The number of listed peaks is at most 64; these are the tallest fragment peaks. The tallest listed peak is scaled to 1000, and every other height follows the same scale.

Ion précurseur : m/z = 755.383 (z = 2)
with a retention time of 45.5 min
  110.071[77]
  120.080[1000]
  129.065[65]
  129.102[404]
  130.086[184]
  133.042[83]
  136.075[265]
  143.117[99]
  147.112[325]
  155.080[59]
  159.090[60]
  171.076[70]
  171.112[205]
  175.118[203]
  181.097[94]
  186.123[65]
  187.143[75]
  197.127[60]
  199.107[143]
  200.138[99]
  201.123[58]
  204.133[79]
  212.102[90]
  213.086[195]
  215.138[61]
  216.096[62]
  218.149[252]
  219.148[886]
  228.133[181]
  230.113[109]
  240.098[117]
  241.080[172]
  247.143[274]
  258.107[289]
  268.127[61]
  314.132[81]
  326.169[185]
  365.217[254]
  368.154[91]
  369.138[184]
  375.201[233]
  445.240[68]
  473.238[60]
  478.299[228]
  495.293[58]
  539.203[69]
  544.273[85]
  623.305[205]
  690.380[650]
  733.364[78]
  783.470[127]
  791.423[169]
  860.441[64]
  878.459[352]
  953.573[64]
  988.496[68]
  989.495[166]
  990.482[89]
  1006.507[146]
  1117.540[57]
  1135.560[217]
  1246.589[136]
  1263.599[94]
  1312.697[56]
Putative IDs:
1. FVQEQSTPDLFAK [99%]
Molecular formula: C69H104N16O22
Calculated monoisotopic mass: 1508.7511 Da
Intensity explained: 75%
Cleavages seen: 10 of 12
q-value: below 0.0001
From protein: DUF2267 domain-containing protein (PTTT1_LOCUS55630, A0A8J9TGE1)
Taxon: Phaeodactylum tricornutum
Precursor neutral mass: 1508.751 Da
Stretches of unproven order: F1-V2, P8-D9
Annotated peaks: immonium F at 120.080 | y1-H2O at 129.102 | y1-NH3 at 130.086 | y1 at 147.112 | int. TP-CO at 171.112 | int. TP-H2O at 181.097 | int. TP at 199.107 | y2-H2O at 200.138 | y2-NH3 at 201.123 | int. PD at 213.086 | int. QS at 216.096 | y2 at 218.149 | a2 at 219.148 | int. VQ at 228.133 | int. QE-CO at 230.113 | int. QE-H2O at 240.098 | b2 at 247.143 | int. QE at 258.107 | int. TPD at 314.132 | int. PDL at 326.169 | y3 at 365.217 | b3 at 375.201 | int. PDLF at 473.238 | y4 at 478.299 | int. PDLFA at 544.273 | y11-H2O^2 at 623.305 | y6 at 690.380 | y7 at 791.423 | y8-H2O at 860.441 | y8 at 878.459 | y9-NH3 at 989.495 | y9 at 1006.507 | y10-H2O at 1117.540 | y10 at 1135.560 | y11-NH3 at 1246.589

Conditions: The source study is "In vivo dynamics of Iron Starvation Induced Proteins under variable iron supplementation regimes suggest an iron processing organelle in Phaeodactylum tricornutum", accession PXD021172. Organism: Phaeodactylum tricornutum. Conditions of this sample: material: cells. The proteins underwent trypsin digestion. Instrument for these spectra: Q Exactive Plus.